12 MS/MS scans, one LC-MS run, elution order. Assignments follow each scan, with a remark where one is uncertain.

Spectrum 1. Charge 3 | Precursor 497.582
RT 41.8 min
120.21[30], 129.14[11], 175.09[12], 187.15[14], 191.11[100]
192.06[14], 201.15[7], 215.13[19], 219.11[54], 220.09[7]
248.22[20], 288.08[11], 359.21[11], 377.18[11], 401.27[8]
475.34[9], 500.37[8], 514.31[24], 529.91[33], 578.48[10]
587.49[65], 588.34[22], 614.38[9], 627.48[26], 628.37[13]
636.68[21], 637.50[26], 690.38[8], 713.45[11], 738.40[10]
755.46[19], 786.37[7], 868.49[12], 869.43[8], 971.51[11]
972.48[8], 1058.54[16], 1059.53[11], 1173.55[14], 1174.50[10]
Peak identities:
| m/z | ion |
|---|---|
| 248.22 | y2 |
| 377.18 | y3 |
| 514.31 | y4 |
| 627.48 | y5 |
| 755.46 | y6 |
| 868.49 | y7 |
| 971.51 | y8 |
| 1058.54 | y9 |
| 529.91 | y9²⁺ |
| 1173.55 | y10 |
| 587.49 | y10²⁺ |
| 636.68 | y11²⁺ |
| 219.11 | b2 |
| 129.14 | y1-H2O |
| 359.21 | y3-H2O |
| 738.40 | y6-NH3 |
| 578.48 | y10-H2O²⁺ |
| 201.15 | b2-H2O |
| 191.11 | a2 |
| 120.21 | imm(F) |
| 628.37 | y5 13C |
| 869.43 | y7 13C |
| 972.48 | y8 13C |
| 1059.53 | y9 13C |
| 1174.50 | y10 13C |
Best candidate: AFVDSCLQLHETK
Confidence: fairly high, 90%
Protein match: Long-chain specific acyl-CoA dehydrogenase, mitochondrial (Acadl, P51174)
Protein's organism: Mus musculus

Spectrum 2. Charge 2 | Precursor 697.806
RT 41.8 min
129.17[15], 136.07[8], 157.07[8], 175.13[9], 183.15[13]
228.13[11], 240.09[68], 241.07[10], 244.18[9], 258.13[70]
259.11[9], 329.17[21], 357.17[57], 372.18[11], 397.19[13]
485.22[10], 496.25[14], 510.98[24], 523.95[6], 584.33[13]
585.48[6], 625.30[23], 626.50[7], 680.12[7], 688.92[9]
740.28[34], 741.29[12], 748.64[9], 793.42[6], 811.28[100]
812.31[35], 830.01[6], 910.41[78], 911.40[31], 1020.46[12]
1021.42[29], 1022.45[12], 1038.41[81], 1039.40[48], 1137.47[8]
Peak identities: nothing assigned
Best candidate: no reliable match

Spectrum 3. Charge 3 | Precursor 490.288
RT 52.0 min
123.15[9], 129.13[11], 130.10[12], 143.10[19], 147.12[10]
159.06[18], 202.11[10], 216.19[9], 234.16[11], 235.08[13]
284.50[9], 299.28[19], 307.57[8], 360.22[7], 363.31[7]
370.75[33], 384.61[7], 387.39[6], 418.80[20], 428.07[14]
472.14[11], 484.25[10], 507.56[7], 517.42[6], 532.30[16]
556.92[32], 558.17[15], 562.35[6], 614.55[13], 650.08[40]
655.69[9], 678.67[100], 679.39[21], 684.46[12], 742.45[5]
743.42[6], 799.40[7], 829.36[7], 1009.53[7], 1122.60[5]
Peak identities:
| m/z | ion |
|---|---|
| 147.12 | y1 |
| 234.16 | y2 |
| 202.11 | y4²⁺ |
| 614.55 | y6 |
| 307.57 | y6²⁺ |
| 743.42 | y7 |
| 130.10 | y1-NH3 |
| 216.19 | y2-H2O |
| 363.31 | y7-H2O²⁺ |
| 129.13 | y1-H2O or b2²⁺ |
| 299.28 | b5²⁺ or y6-NH3²⁺ |
| 428.07 | b7²⁺ or y8-H2O²⁺ |
Best candidate: KKDKPEEIVPASK
Confidence: very low, 30%
Also possible: LGLDKAILQDINR - very low, 20%; something unlisted - low, 50%

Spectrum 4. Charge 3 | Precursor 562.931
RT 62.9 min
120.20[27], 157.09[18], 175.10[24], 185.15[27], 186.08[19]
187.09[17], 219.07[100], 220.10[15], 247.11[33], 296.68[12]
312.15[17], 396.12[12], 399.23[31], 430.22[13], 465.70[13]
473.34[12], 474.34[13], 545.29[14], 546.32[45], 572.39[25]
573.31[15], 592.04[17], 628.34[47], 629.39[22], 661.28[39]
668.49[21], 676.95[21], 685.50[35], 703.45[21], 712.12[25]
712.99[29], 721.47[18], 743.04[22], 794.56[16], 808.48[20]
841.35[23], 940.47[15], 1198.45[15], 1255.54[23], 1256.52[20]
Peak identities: nothing assigned
Best candidate: unassigned

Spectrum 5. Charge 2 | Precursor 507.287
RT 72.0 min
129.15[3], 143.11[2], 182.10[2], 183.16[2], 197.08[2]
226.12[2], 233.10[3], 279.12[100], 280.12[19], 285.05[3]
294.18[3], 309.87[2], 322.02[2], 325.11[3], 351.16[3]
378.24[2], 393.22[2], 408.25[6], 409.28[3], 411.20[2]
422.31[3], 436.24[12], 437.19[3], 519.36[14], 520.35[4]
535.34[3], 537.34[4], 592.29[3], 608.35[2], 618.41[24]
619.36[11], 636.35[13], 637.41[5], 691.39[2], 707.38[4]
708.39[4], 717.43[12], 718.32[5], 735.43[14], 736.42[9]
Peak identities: nothing assigned
Best candidate: not identified

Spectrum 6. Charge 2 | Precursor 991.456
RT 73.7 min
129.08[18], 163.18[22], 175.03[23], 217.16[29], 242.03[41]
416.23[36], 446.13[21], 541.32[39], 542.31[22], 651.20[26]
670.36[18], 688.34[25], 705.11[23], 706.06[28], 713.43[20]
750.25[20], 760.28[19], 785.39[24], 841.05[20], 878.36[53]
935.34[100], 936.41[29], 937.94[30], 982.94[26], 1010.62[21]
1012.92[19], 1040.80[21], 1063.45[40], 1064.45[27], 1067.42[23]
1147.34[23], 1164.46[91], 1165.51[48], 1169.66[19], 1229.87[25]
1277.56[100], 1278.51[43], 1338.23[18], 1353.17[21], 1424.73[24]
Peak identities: nothing assigned
Best candidate: unassigned

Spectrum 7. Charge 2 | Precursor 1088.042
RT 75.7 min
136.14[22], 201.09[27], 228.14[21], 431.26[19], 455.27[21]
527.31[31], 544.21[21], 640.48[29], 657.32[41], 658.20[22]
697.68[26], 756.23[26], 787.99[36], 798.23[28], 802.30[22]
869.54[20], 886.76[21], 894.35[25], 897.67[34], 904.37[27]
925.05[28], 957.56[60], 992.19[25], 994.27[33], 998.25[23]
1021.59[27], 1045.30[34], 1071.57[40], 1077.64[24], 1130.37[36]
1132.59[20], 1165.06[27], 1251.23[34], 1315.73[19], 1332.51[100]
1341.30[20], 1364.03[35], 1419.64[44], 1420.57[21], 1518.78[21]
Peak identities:
| m/z | ion |
|---|---|
| 1332.51 | y12 |
| 1419.64 | y13 |
| 1518.78 | y14 |
| 544.21 | b5 |
| 657.32 | b6 |
| 756.23 | b7 |
| 527.31 | b5-NH3 |
| 640.48 | b6-NH3 |
| 658.20 | b6 13C |
| 1420.57 | y13 13C |
Best candidate: AMLNNLVSPSSGQMELLENK
Confidence: low, 60%
Also possible: something unlisted - low, 40%

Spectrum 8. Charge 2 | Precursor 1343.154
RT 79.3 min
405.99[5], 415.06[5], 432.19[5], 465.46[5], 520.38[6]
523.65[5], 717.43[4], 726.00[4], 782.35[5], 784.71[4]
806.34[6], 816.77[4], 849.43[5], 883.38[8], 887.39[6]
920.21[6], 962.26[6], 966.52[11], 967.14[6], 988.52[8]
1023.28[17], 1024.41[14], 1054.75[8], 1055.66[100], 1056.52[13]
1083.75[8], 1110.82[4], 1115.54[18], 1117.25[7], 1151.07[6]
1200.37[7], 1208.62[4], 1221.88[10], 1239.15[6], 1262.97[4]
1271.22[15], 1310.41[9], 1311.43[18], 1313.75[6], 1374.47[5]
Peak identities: nothing assigned
Best candidate: no reliable match

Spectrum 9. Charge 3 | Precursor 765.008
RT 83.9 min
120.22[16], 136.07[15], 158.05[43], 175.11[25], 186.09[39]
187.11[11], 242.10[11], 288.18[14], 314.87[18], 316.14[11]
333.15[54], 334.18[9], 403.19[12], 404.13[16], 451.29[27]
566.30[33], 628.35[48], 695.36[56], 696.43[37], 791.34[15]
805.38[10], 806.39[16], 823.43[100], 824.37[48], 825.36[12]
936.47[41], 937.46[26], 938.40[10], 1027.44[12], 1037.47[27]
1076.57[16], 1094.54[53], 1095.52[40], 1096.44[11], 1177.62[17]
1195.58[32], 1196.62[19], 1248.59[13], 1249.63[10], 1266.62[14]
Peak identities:
| m/z | ion |
|---|---|
| 175.11 | y1 |
| 288.18 | y2 |
| 451.29 | y3 |
| 566.30 | y4 |
| 695.36 | y5 |
| 823.43 | y6 |
| 936.47 | y7 |
| 1037.47 | y8 |
| 1094.54 | y9 |
| 1195.58 | y10 |
| 1266.62 | y11 |
| 186.09 | b2 |
| 333.15 | b3 |
| 404.13 | b4 |
| 1027.44 | b9 |
| 805.38 | y6-H2O |
| 806.39 | y6-NH3 |
| 1076.57 | y9-H2O |
| 1177.62 | y10-H2O |
| 1248.59 | y11-H2O |
| 316.14 | b3-NH3 |
| 158.05 | a2 |
| 120.22 | imm(F) |
| 136.07 | imm(Y) |
| 824.37 | y6 13C |
| 937.46 | y7 13C |
| 1095.52 | y9 13C |
| 1196.62 | y10 13C |
| 1249.63 | y11-H2O 13C |
Best candidate: NAFACFDEEATGTIQEDYLR
Confidence: fairly high, 90%
Protein match: Myosin regulatory light chain 12B (Myl12b, Q3THE2)
Protein's organism: Mus musculus

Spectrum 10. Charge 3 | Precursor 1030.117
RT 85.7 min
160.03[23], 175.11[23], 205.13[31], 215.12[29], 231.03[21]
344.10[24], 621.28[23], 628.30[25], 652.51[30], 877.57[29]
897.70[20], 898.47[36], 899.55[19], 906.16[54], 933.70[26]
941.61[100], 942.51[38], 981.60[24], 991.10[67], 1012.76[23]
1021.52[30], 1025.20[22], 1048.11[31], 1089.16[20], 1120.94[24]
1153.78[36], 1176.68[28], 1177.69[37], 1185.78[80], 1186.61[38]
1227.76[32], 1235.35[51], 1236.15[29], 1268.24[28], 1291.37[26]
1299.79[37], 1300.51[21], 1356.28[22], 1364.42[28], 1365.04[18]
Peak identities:
| m/z | ion |
|---|---|
| 175.11 | y1 |
| 621.28 | y5 |
| 898.47 | y7 |
| 877.57 | y15²⁺ |
| 906.16 | y16²⁺ |
| 941.61 | y17²⁺ |
| 628.30 | y17³⁺ |
| 991.10 | y18²⁺ |
| 1120.94 | y20²⁺ |
| 1185.78 | y21²⁺ |
| 1235.35 | y22²⁺ |
| 1299.79 | y23²⁺ |
| 1364.42 | y24²⁺ |
| 1176.68 | y21-H2O²⁺ |
| 215.12 | b2-H2O |
| 344.10 | b3-H2O |
| 205.13 | a2 |
| 899.55 | y7 13C |
Best candidate: MTEEEVEM[+15.9949]LVAGHEDSNGCINYEAFVR
Confidence: fairly high, 90%
Protein match: Myosin light polypeptide 6 (Myl6, Q60605)
Protein's organism: Mus musculus

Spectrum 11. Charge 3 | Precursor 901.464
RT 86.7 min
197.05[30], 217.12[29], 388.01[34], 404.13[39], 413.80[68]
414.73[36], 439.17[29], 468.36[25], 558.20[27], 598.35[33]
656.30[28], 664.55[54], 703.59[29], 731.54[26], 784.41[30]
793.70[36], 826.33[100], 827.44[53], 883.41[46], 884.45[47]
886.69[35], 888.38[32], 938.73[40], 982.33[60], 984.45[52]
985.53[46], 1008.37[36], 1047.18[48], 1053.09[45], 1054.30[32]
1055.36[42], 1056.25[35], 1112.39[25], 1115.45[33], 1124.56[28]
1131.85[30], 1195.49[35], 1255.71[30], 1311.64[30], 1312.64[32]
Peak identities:
| m/z | ion |
|---|---|
| 826.33 | y6 |
| 413.80 | y6²⁺ |
| 982.33 | y16²⁺ |
| 1195.49 | y20²⁺ |
| 1053.09 | b10 |
| 888.38 | b16²⁺ |
| 938.73 | b17²⁺ or y15²⁺ |
| 827.44 | y6 13C |
Best candidate: VLTYGCCSEPYPDVTFTLLLRRR
Confidence: low, 40%
Also possible: something unlisted - low, 60%

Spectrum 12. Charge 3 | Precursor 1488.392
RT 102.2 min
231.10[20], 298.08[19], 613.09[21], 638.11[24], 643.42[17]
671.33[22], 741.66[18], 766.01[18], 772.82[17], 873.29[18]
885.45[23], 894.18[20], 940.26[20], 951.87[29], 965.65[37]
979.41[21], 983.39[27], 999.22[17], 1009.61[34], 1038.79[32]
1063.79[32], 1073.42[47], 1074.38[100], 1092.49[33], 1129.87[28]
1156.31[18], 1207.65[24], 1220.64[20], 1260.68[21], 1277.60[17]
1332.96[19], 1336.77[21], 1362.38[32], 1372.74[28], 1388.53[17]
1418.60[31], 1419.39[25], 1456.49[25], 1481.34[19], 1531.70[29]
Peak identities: nothing assigned
Best candidate: unknown

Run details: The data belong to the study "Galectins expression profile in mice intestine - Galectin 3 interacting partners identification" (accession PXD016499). The specimen is from Mus musculus. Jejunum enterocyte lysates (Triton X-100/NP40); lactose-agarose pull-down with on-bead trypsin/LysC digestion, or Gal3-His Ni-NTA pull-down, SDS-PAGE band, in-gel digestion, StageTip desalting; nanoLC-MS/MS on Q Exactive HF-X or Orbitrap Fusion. Protease: trypsin. Ion dissociation was performed by HCD. MS2 resolution: low (0.5 m/z tolerance).